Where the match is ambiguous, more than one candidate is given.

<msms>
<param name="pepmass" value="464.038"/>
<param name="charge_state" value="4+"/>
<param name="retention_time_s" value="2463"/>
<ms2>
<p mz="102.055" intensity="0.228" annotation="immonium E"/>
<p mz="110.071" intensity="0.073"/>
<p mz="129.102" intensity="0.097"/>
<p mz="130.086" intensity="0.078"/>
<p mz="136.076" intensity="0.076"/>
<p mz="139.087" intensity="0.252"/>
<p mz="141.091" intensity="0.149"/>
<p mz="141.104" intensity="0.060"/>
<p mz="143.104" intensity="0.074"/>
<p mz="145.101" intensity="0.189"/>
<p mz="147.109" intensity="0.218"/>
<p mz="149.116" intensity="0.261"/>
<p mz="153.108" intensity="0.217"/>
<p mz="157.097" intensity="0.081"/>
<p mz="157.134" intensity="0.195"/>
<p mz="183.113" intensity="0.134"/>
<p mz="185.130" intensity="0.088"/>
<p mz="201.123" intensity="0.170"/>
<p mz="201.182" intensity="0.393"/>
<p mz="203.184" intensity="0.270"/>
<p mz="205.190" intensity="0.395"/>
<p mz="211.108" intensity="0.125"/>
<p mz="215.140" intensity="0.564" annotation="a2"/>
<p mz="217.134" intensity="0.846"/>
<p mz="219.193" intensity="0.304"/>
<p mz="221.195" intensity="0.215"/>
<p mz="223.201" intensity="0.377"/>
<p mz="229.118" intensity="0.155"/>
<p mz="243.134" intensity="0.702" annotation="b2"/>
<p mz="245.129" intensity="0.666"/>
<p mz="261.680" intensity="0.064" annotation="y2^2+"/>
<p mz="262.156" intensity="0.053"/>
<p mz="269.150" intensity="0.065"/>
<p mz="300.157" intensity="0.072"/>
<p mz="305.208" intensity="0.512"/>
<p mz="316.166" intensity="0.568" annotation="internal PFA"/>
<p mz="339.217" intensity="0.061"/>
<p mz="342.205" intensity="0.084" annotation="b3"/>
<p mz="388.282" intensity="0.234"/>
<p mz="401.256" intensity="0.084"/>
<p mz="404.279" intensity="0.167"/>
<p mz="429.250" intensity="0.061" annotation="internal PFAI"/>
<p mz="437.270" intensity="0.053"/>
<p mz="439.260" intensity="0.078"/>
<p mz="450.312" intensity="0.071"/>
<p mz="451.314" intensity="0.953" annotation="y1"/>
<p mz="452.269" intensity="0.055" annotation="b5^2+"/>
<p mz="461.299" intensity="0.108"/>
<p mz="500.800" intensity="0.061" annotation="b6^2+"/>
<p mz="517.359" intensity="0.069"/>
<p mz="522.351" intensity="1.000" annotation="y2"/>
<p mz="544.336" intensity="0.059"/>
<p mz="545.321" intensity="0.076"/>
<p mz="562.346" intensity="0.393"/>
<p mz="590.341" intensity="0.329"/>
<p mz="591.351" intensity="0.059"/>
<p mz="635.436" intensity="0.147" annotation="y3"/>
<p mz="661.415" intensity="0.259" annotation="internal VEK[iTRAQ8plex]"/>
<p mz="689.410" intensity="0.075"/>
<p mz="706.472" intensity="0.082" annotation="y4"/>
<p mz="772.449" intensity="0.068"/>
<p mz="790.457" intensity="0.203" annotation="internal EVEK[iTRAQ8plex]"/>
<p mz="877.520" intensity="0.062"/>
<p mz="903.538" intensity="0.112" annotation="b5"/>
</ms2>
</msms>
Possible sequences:
* IEVEK[iTRAQ8plex]PFAIAK[iTRAQ8plex] - firm, 99%
Formula: C73[13C]14H145N19[15N]2O22; Share of listed intensity explained: 37%; Protein match: Peptidyl-prolyl cis-trans isomerase (PPIB, A0A8C2NNV8); Residues: 222-232; Taxon: Capra hircus; Precursor neutral mass: 1852.123 Da

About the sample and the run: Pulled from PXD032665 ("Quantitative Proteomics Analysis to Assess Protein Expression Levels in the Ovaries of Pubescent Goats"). Organism: Capra hircus. Recorded for this sample: strain: Anhui white goat; material: ovary; itraq mix: prepubertal and pubertal ovaries. Digestion: trypsin. The experiment used Q Exactive HF as its mass spectrometer.